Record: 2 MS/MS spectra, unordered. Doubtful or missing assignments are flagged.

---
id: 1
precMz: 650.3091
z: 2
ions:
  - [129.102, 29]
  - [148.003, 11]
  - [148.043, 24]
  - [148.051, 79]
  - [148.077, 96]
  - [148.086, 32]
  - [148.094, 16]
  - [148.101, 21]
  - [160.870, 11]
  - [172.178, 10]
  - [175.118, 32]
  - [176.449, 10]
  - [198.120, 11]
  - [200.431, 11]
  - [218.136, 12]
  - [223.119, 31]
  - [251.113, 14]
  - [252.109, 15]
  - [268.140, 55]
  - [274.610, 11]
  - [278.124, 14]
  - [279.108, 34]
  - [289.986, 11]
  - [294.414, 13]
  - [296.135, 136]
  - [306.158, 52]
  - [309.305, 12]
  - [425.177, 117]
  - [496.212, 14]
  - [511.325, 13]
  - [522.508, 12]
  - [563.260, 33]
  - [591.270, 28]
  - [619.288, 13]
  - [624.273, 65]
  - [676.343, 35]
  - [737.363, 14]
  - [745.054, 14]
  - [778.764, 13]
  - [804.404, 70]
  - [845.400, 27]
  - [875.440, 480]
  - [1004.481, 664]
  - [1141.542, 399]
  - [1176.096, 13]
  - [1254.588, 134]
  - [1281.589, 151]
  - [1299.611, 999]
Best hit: [+57.0215]-THEAQIQEMR (weak, 60%); TH[+57.0215]EAQIQEMR (very weak, 25%)
Positional isomers that this scan does not fully resolve.
Protein's organism: Homo sapiens | Observed mass: 1298.604 Da
Peak identities (best match):
175.12,y1
268.14,a2
278.12,b2-H2O
296.14,b2
306.16,y2
425.18,b3
496.21,b4
563.26,y4
624.27,b5
676.34,y5
737.36,b6
804.40,y6
875.44,y7
1004.48,y8
1141.54,y9
1299.61,p

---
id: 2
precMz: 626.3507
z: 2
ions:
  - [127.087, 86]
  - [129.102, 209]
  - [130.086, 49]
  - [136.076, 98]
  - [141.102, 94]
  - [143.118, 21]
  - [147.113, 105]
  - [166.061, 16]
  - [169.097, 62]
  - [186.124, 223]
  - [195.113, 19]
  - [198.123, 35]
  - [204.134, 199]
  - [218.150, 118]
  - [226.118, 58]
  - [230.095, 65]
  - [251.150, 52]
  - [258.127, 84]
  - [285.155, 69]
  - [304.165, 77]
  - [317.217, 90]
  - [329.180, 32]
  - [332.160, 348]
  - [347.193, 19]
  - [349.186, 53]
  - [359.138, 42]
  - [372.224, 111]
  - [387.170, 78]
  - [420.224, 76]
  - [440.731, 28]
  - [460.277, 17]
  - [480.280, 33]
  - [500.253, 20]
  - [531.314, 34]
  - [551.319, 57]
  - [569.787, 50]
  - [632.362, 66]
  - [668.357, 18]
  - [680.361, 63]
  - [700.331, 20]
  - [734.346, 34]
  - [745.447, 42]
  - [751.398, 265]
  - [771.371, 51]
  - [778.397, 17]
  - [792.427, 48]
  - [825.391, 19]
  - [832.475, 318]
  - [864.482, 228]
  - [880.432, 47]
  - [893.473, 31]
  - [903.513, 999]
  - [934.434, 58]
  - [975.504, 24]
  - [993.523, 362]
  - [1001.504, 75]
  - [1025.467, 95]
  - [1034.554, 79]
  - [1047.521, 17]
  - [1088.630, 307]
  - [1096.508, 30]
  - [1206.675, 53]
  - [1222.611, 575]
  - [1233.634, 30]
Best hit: YK[+57.0215]ASITALEAK (strong, 85%)
Modifications: carbamidomethylation on K2 | Precursor mass error: -0.2 ppm | Protein's organism: Homo sapiens | Observed mass: 1250.687 Da | Stretches of unproven order: none
Peak identities:
129.10,y1-H2O
130.09,y1-NH3
136.08,immonium Y
147.11,y1
218.15,y2
329.18,y3-H2O
332.16,b2-NH3
347.19,y3
349.19,b2
420.22,b3
460.28,y4
531.31,y5
632.36,y6
745.45,y7
792.43,b7
832.48,y8
903.51,y9
1034.55,b9
1088.63,y10

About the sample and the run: Biological source: Homo sapiens. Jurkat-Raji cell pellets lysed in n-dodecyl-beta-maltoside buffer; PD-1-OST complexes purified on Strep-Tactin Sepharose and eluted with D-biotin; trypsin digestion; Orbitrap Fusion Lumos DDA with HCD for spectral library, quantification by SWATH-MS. Protease for the digest: trypsin. Recorded on Orbitrap Fusion Lumos. Fragment m/z values are singly charged equivalents where a charge could be assigned, and as recorded otherwise.